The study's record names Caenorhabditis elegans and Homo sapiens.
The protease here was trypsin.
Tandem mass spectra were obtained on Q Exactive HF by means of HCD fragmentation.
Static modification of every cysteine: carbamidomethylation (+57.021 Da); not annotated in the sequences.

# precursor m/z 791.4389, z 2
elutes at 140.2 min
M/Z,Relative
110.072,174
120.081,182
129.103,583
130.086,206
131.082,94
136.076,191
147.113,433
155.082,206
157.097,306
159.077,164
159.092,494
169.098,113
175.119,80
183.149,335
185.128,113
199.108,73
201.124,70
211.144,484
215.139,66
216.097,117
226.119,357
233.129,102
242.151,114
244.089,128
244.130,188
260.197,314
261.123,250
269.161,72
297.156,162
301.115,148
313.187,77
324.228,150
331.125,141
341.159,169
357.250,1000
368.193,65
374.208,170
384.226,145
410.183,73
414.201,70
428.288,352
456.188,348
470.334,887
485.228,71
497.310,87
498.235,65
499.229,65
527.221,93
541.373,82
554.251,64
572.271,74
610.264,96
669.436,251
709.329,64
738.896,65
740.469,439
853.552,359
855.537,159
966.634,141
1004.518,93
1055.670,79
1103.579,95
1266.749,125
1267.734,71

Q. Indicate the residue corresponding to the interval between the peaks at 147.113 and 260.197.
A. With a residue mass of 113.084, leucine or isoleucine (L/I) matches the gap of 113.084.

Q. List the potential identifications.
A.
#1 PGWDATVANTVPLIK (0.99)

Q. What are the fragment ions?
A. 147.113 -> y1+; 260.197 -> y2+; 470.334 -> y4+; 855.537 -> y8+; 155.082 -> b2+; 341.159 -> b3+; 456.188 -> b4+; 527.221 -> b5+; 129.103 -> y1-H2O+; 130.086 -> y1-NH3+; 610.264 -> b6-H2O+; 709.329 -> b7-H2O+; 499.229 -> a5+; 324.228 -> PLI internal; 159.092 -> Imm-W

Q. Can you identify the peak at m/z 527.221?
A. The m/z 527.221 peak is b5+, meaning the first 5 residues (PGWDA), charge 1+.